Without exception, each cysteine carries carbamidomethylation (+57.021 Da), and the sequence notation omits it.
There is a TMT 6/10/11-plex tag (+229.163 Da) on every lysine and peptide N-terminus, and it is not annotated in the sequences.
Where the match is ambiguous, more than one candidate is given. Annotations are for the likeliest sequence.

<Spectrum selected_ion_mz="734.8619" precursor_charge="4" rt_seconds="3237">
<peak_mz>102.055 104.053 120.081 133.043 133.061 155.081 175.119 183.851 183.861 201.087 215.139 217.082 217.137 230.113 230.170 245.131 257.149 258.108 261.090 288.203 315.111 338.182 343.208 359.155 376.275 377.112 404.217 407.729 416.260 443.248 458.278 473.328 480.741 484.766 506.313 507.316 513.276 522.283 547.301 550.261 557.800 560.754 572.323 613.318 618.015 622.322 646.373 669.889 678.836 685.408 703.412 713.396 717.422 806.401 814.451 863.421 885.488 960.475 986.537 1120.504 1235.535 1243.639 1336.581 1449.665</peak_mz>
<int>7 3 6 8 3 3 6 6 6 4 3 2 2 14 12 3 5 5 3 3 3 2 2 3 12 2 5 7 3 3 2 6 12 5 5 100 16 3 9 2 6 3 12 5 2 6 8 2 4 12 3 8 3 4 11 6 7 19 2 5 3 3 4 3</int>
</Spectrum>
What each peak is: 960.475 y8, 230.113 int ATG, 685.408 b4, 230.170 cleaved tag, 480.741 y8^2, 572.323 b3, 814.451 b5, 547.301 y4, 133.043 Imm-C(cam), 646.373 y5, 102.055 Imm-E, 885.488 b6, 175.119 y1, 863.421 y7, 1120.504 y9, 258.108 int GAE, 806.401 y6, 1336.581 y11, 416.260 y3, 288.203 y2, 443.248 int IITD, 315.111 int CPG, 359.155 int EATG, 104.053 Imm-M, 1235.535 y10, 560.754 y9^2, 1243.639 b10, 1449.665 y12, 377.112 int TDC, 986.537 b7, 458.278 b2
Putative peptide: LDNIEATGAEMIITDCPGCVMQIR (0.99)
Mods: only the fixed ones | Calculated mass: 2935.4115 Da | Mass error: +2.4 ppm | Share of listed intensity explained: 44% | Cleavages seen: 19 of 23 | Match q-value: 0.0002 | Precursor neutral mass: 2935.418 Da

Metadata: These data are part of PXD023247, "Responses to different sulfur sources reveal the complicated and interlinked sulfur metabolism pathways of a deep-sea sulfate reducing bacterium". This sample is of Oceanidesulfovibrio marinus origin. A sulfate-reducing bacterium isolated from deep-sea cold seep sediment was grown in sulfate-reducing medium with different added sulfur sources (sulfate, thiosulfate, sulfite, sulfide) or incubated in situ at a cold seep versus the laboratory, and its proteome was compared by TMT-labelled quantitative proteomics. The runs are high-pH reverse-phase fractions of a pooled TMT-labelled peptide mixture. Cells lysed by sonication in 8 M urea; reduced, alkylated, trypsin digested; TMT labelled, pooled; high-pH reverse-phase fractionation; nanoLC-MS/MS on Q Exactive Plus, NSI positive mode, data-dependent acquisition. Sample conditions: run type: fraction series; strain: CS1; material: cells. The protease here was trypsin. The instrument in this experiment was Q Exactive Plus; ions were fragmented by HCD.